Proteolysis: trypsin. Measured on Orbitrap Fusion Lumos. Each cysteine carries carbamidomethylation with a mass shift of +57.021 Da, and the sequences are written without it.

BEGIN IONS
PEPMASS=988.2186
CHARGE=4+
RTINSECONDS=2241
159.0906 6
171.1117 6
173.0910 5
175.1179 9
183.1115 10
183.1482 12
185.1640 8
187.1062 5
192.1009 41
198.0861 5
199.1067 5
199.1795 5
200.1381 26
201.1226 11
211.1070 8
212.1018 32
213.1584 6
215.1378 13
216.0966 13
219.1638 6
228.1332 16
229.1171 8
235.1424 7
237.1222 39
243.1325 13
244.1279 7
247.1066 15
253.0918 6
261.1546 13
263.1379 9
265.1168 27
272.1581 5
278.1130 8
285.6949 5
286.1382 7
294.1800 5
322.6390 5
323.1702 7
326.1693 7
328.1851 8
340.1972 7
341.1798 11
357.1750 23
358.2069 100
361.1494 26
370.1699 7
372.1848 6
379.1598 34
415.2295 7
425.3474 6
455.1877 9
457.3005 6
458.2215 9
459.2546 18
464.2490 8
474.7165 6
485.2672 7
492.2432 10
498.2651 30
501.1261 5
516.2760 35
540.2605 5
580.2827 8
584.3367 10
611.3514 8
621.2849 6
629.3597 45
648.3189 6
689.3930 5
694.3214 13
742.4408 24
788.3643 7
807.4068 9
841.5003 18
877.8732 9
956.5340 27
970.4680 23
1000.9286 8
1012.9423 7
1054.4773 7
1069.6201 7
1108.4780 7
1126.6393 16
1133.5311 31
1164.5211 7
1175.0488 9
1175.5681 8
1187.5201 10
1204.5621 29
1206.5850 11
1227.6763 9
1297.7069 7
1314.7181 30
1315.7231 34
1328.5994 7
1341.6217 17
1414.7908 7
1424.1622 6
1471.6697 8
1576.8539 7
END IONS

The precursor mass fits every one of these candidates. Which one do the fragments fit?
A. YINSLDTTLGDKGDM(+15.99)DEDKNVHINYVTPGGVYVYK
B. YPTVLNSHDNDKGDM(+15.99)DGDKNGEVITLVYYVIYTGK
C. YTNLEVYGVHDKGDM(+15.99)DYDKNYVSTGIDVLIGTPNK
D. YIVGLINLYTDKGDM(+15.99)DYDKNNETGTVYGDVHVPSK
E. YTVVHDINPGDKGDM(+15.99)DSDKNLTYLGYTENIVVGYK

C
Matched fragment ions of the b and y series: 0 for A, 0 for B, 16 for C, 0 for D and 1 for E.

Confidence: 99%
Assignments: 261.15 is y2 | 358.21 is y3 | 459.25 is y4 | 516.28 is y5 | 629.36 is y6 | 742.44 is y7 | 956.53 is y9 | 1069.62 is y10 | 1126.64 is y11 | 1314.72 is y13 | 1576.85 is y15 | 265.12 is b2 | 379.16 is b3 | 492.24 is b4 | 621.28 is b5 | 1187.52 is b20²⁺ | 244.13 is y2-NH3 | 340.20 is y3-H2O | 341.18 is y3-NH3 | 498.27 is y5-H2O | 611.35 is y6-H2O | 247.11 is b2-H2O | 361.15 is b3-H2O | 237.12 is a2 | 464.25 is a4 | 171.11 is GI internal | 185.16 is VL-CO internal | 187.11 is VS internal | 198.09 is TN-H2O internal | 199.11 is TP internal | 200.14 is NL-CO internal | 201.12 is EV-CO internal | 211.11 is EV-H2O internal | 212.10 is PN internal | 213.16 is VL internal | 215.14 is LE-CO internal | 216.10 is TN internal | 228.13 is NL internal | 229.12 is EV internal | 235.14 is VY-CO internal | 243.13 is LE internal | 253.09 is HD internal | 263.14 is VY internal | 272.16 is TGI internal | 278.11 is NY internal | 286.14 is GID internal | 328.19 is IDV internal | 357.18 is NLE internal | 370.17 is GTPN internal | 458.22 is TNLE internal | 1315.72 is y13 isotope